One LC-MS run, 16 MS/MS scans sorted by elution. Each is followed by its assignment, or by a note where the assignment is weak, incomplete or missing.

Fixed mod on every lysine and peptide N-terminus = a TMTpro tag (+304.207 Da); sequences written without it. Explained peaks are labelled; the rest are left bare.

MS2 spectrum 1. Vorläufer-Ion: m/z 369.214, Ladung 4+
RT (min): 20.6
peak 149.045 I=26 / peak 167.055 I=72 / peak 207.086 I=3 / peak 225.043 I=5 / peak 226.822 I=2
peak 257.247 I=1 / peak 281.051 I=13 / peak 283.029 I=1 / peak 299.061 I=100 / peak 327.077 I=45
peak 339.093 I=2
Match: M(ox)KGQETR
P(correct): 0.60

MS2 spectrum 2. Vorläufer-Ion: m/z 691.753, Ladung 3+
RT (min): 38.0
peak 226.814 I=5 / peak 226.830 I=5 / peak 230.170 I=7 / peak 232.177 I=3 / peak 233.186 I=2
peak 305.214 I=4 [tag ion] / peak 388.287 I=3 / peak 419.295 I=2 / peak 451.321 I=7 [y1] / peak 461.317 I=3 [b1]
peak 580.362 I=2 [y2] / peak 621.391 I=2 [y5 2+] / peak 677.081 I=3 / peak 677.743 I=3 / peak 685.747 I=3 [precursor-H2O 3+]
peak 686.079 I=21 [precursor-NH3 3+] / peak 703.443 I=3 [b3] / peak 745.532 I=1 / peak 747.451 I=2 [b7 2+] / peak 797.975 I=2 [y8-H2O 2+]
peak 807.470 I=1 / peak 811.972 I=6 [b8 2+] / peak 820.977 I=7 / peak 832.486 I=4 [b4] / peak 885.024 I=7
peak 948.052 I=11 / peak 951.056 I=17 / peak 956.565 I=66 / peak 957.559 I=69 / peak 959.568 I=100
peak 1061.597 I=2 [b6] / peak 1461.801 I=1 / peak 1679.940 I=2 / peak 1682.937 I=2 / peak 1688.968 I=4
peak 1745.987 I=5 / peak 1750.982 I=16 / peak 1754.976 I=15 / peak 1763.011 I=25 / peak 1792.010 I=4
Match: RIEETQKEK
P(correct): 0.90

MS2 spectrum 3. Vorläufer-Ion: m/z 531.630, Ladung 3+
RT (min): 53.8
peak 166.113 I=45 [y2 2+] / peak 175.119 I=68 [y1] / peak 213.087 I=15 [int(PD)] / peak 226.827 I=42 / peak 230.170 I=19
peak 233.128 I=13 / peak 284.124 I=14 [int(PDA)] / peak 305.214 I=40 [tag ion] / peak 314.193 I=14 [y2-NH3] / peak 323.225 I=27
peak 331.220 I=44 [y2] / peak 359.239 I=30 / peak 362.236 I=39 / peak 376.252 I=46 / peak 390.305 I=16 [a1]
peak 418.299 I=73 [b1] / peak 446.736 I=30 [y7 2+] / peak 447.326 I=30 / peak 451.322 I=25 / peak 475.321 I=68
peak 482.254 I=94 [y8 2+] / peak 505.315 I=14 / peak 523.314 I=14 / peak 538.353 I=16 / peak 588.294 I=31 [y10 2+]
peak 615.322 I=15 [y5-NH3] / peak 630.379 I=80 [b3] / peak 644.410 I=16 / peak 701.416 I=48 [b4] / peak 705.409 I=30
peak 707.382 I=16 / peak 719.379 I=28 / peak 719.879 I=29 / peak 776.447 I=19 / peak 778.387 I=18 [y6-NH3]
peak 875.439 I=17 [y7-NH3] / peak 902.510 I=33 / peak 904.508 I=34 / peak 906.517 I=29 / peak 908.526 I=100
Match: LPDAPYVSDRR
P(correct): 0.99

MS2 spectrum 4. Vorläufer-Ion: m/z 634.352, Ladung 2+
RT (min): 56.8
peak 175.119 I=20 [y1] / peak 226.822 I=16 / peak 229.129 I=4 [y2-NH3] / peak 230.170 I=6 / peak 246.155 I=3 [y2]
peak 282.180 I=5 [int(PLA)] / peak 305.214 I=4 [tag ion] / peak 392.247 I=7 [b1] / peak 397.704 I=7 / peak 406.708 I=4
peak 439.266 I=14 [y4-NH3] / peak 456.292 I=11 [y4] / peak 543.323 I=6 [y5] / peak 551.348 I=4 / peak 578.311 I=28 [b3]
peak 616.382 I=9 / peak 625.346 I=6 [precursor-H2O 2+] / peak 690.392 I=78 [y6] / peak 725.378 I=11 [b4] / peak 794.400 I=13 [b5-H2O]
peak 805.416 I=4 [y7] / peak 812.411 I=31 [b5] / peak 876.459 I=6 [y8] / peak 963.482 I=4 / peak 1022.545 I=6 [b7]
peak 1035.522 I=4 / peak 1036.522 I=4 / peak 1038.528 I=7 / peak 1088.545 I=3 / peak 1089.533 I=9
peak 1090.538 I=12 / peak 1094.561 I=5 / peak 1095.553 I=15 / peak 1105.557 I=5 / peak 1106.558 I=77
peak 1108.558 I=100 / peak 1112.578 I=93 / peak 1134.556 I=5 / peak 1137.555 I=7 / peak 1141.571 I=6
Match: SADFSPLAR
P(correct): 0.99

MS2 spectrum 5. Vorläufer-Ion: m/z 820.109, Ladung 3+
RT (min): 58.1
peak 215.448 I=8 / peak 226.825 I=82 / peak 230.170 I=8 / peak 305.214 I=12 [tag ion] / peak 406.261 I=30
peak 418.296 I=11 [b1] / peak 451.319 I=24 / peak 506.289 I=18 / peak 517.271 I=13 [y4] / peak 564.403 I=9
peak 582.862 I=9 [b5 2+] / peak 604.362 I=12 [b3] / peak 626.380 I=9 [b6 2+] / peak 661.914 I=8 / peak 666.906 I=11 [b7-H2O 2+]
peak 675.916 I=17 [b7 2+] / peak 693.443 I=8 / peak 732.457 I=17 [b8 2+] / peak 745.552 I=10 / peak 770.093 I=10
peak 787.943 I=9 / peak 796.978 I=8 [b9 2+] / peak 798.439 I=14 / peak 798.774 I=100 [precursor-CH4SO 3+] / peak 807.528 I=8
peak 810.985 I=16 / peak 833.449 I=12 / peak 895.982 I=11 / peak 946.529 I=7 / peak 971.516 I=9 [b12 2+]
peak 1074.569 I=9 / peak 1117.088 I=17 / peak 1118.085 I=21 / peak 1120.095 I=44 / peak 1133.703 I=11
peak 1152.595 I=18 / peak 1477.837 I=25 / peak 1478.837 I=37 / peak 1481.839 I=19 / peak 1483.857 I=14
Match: LADKQSVLEM(ox)SDVNER
P(correct): 0.99

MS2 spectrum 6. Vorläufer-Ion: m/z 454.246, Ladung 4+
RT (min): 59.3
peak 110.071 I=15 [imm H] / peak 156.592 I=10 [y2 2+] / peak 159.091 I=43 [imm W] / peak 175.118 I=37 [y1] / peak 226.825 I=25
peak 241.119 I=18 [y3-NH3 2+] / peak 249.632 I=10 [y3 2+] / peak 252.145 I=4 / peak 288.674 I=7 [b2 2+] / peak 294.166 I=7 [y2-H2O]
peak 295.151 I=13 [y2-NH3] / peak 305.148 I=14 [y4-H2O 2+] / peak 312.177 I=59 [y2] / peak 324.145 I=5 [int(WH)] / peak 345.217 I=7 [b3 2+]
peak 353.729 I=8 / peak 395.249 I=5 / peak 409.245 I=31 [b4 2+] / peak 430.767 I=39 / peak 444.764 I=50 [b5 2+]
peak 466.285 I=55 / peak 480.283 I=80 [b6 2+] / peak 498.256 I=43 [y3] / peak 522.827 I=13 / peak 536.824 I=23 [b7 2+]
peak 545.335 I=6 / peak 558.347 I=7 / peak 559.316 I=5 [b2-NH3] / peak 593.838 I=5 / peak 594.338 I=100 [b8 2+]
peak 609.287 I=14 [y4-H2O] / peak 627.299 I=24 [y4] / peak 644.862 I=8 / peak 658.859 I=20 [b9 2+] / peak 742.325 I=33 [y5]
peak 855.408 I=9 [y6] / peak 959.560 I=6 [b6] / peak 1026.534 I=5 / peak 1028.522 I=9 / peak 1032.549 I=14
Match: DRIQAALDEWHR
P(correct): 0.99

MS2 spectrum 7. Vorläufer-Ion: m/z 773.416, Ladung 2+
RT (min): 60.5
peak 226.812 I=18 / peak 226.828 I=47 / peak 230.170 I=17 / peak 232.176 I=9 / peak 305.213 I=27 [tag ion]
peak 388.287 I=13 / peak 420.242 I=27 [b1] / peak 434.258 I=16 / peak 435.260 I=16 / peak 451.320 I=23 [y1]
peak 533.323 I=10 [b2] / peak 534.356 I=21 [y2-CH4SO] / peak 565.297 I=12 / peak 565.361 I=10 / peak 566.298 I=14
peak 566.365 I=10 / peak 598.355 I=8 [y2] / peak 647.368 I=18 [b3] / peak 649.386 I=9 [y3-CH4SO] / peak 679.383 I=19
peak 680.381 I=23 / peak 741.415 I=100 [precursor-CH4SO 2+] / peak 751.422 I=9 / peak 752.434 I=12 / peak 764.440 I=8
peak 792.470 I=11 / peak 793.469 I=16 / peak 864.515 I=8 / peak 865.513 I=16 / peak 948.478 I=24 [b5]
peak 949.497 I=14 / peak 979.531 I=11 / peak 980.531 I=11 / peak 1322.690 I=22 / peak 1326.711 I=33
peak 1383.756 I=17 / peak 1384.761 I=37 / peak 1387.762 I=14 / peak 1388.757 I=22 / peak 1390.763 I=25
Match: DINWDM(ox)K
P(correct): 0.90

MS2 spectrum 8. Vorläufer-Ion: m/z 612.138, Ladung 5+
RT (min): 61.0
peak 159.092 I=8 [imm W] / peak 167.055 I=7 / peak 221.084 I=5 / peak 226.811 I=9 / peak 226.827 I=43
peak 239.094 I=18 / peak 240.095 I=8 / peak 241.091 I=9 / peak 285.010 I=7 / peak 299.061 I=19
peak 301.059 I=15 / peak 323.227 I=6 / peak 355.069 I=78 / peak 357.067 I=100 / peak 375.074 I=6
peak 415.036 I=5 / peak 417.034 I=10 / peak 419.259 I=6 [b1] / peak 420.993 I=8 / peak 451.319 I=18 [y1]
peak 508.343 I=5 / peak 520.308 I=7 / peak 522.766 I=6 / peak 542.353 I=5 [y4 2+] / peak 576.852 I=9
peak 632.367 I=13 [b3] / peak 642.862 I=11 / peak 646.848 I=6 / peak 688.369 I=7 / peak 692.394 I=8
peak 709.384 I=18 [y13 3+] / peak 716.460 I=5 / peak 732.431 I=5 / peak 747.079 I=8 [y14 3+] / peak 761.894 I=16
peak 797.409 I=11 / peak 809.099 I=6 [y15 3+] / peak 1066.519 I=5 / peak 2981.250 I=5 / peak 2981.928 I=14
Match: NVNWLDDEGRDQVQEAKK
P(correct): 0.90

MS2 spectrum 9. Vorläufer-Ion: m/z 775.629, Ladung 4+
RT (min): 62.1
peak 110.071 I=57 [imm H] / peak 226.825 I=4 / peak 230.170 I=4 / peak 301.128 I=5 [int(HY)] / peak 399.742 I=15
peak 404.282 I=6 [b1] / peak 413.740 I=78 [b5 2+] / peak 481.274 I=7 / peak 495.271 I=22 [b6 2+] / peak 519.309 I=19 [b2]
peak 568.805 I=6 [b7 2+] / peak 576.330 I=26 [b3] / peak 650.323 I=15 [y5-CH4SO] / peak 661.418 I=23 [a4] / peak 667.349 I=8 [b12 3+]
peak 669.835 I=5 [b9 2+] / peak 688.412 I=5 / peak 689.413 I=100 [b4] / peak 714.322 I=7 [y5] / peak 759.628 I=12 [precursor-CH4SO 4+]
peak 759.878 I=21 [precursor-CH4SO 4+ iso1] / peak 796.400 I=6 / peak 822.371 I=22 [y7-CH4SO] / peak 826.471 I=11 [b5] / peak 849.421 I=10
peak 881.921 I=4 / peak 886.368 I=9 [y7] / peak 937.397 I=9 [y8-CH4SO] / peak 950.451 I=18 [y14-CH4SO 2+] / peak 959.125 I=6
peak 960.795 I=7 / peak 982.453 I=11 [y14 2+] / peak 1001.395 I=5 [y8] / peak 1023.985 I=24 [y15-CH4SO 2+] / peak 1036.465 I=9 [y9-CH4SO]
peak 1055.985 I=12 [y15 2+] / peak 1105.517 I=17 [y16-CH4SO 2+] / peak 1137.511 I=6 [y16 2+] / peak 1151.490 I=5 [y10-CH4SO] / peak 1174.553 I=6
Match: VDGLHYFSDNKDVDGDQTYM(ox)R
P(correct): 0.99

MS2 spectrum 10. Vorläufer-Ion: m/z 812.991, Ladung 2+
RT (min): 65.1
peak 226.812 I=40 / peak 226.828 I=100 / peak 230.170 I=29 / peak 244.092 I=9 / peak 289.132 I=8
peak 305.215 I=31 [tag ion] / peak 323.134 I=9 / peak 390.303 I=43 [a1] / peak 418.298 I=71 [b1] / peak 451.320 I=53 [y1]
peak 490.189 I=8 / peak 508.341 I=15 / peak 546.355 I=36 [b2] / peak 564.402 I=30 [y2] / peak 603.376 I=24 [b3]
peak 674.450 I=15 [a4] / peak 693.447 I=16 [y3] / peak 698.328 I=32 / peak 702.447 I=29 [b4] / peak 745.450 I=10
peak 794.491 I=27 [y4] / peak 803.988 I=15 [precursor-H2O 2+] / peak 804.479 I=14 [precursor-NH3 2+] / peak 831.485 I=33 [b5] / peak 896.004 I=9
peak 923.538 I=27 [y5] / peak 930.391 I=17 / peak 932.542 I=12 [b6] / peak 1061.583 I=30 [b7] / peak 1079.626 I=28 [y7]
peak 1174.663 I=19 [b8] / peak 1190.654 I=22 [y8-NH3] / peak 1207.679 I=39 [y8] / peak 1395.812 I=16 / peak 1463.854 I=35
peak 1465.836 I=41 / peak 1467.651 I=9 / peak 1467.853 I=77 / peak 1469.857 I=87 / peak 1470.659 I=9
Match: IQGVETELK
P(correct): 0.99

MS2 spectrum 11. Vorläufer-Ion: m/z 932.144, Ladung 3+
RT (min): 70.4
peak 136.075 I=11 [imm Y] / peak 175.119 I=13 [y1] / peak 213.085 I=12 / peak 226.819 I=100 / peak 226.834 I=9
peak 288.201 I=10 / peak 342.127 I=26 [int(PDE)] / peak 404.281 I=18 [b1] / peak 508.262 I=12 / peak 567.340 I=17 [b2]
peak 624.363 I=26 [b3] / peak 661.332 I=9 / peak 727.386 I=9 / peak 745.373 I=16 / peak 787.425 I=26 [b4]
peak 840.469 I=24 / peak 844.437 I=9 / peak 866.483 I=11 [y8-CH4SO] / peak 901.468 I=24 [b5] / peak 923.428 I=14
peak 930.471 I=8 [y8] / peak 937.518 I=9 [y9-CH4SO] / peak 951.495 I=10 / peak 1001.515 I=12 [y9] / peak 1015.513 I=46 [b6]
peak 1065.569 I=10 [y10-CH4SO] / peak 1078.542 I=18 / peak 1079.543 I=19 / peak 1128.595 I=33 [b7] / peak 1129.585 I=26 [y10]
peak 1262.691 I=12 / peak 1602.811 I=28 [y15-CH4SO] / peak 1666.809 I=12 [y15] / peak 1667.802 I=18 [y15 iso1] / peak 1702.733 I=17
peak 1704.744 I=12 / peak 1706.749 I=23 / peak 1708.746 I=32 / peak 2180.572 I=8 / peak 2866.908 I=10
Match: VYGYNNIPDEPVQASLIM(ox)GTHR
P(correct): 0.99

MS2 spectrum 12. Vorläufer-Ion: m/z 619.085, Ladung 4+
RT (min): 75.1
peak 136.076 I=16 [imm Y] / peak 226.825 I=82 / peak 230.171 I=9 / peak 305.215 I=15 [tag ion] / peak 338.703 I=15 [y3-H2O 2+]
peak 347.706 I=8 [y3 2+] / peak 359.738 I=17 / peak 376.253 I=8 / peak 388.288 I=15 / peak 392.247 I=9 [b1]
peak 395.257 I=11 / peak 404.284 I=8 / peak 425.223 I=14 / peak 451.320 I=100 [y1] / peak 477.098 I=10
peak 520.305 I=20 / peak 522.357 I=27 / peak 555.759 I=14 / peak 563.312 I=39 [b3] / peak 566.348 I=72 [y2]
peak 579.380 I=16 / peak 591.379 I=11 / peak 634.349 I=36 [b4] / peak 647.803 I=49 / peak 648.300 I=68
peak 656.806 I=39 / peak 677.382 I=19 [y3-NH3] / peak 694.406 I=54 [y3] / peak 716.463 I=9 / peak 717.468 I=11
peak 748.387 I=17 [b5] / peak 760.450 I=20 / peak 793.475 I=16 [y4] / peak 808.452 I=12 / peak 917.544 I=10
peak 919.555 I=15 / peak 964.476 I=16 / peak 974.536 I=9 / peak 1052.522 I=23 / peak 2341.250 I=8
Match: SGNANTDYNAAIALVQDK
P(correct): 0.99

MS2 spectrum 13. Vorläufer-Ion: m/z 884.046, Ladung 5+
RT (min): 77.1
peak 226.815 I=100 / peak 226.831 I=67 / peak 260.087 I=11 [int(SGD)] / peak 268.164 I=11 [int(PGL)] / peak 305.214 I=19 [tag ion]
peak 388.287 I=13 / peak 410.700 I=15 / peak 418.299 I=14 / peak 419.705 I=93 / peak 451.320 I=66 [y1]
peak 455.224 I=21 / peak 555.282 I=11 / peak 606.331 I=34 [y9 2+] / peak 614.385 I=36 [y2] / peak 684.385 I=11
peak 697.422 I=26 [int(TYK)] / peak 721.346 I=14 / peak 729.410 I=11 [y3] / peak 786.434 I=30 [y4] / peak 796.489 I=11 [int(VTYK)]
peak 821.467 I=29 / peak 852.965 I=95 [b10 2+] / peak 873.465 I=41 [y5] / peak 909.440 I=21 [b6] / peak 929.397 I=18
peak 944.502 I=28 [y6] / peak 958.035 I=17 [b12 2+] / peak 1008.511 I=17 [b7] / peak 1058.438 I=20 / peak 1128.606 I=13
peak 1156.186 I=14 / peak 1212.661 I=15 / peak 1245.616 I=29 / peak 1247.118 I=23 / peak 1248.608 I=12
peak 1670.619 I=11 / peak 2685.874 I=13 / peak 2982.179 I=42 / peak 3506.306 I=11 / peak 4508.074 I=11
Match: SQGNM(ox)AVTYKPLSDSDWQELGASDPGLASGDYK
P(correct): 0.90

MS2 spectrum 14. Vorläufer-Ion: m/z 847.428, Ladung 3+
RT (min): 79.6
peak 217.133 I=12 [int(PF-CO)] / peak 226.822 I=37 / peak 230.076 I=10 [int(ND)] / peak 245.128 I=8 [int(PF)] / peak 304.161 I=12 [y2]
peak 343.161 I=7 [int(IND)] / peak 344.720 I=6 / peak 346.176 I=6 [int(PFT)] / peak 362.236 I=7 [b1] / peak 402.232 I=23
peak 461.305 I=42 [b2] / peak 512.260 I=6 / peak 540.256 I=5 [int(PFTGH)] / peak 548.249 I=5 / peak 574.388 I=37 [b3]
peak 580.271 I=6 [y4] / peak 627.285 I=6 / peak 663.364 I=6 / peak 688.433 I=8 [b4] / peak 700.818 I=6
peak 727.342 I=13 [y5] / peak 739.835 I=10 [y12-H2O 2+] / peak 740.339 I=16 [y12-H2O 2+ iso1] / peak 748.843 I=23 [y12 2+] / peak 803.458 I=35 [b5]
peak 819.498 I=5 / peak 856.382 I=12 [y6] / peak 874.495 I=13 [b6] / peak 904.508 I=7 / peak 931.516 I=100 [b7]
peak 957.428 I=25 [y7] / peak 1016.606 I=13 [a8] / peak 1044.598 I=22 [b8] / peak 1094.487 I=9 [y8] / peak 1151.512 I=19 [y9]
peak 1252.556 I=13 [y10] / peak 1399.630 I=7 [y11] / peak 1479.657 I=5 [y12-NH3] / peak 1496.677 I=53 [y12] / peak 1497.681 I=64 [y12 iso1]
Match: GVINDAGIPFTGHTEFFEER
P(correct): 0.99

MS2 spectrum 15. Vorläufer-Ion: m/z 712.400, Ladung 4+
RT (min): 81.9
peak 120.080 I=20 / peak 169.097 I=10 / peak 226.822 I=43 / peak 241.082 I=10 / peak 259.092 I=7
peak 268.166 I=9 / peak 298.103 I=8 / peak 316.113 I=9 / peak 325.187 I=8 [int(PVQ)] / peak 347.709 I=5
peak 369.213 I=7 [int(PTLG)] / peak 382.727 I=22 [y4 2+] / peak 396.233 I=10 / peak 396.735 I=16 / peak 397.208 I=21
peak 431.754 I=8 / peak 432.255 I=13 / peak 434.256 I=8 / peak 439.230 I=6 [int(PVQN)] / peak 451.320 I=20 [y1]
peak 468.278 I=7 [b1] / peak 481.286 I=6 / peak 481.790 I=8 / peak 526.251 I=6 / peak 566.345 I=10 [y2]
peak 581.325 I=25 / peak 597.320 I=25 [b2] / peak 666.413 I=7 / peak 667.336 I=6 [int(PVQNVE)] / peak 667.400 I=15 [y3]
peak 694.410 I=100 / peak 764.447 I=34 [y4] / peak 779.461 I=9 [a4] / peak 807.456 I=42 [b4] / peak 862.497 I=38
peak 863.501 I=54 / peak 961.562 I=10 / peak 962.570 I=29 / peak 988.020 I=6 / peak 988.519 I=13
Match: YEPIPVQNVEPTLGIGAPTDK
P(correct): 0.90

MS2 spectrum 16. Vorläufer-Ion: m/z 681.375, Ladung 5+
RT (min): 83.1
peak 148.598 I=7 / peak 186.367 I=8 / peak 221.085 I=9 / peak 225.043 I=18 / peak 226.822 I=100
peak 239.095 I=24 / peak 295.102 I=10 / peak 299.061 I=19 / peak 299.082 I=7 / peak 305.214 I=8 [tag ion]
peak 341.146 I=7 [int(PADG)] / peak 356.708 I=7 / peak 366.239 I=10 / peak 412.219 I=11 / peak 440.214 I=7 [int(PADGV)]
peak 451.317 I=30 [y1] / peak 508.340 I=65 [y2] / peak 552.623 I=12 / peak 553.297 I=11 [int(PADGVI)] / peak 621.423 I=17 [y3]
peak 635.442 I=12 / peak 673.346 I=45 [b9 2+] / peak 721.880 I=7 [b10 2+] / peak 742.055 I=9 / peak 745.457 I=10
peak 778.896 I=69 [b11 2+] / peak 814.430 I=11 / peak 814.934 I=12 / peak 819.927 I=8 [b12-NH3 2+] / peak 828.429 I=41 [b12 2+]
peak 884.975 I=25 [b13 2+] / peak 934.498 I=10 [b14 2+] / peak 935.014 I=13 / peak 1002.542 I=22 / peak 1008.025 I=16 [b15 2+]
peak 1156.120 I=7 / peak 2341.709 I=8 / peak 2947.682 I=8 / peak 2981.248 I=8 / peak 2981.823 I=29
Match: DEVRPIDTDPNVLVM(ox)PADGVISQLGK
P(correct): 0.90

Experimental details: Protease: trypsin. Tandem mass spectra were obtained on Orbitrap Fusion Lumos.